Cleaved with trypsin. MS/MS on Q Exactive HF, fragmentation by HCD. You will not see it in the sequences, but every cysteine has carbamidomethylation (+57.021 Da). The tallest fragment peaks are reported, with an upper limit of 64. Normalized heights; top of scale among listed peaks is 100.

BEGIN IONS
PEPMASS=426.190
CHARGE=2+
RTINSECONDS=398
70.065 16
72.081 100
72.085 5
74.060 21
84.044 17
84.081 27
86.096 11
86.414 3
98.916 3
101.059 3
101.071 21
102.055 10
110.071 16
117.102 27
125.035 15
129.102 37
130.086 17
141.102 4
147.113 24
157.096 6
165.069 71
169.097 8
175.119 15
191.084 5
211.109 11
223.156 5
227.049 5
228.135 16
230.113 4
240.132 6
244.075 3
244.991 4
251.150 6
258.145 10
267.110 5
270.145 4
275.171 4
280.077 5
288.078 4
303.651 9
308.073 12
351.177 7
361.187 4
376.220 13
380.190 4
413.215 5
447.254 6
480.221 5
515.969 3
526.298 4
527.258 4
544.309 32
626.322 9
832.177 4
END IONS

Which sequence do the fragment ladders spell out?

Precursor m/z = 426.190, charge = 2+, neutral mass = 850.365 Da.

The y ions, taken from the C-terminus, build up from water plus a proton (19.018):
y1 147.113: +128.095 = K
y2 275.171: +128.058 = Q
y3 376.220: +101.049 = T
y4 447.254: +71.034 = A
y5 544.309: +97.055 = P
The gap from the last y ion to the whole peptide (MH+) is 307.06, which corresponds to possibly C(+57.02) + M(+15.99) (order not shown)

Together the steps give <gap 307.06>PATQK, with each open stretch written as its mass.

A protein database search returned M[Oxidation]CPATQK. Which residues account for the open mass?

307.06 Da is M[Oxidation]C[Carbamidomethyl], whose residues add up to 307.066.
The whole peptide comes to 850.368 Da, against 850.365 measured.

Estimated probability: 99%
Interpreted peaks:
imm. P: 70.07
imm. T: 74.06
imm. Q-NH3: 84.04
imm. K-NH3: 84.08
imm. Q: 101.07
y1-H2O: 129.10
y1-NH3: 130.09
y1: 147.11
b2-CH4SO: 244.08
y2-NH3: 258.15
int(PAT): 270.15
y2: 275.17
a2: 280.08
b2: 308.07
y3: 376.22
y4: 447.25
y5-H2O: 526.30
y5: 544.31